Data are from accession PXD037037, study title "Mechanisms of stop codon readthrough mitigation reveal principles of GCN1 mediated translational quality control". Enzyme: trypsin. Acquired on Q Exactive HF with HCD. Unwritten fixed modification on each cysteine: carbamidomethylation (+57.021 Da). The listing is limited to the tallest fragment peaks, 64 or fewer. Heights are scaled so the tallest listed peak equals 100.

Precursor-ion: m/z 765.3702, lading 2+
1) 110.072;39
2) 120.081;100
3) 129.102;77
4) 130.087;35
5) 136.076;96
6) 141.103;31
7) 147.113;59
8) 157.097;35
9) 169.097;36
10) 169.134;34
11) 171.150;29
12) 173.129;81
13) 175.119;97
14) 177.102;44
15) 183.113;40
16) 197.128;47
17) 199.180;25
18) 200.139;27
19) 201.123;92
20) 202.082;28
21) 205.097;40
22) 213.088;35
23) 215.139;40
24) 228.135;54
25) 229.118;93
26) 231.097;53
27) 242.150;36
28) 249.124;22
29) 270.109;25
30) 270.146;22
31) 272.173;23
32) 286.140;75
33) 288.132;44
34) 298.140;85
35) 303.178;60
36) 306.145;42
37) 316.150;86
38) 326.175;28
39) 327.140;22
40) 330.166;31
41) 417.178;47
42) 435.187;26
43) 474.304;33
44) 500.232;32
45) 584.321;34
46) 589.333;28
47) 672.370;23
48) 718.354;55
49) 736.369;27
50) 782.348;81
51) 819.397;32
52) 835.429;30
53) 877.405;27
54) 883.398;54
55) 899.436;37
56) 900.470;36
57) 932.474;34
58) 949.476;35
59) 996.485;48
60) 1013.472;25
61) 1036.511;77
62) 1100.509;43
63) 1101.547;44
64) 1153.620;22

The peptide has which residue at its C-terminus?
Lysine, symbol K.

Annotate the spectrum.
mz,ion
120.081,imm F
129.102,y1-H2O
130.087,y1-NH3
136.076,imm Y
147.113,y1
177.102,a2
205.097,b2
288.132,b3-H2O
306.145,b3
330.166,internal-TEV
417.178,b4-H2O
435.187,b4
718.354,y6-CH4SO
782.348,y6
819.397,y7-CH4SO
883.398,y7
996.485,y8

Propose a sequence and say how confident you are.
#1 GFTEVITPNM[Oxidation]YNK	very strong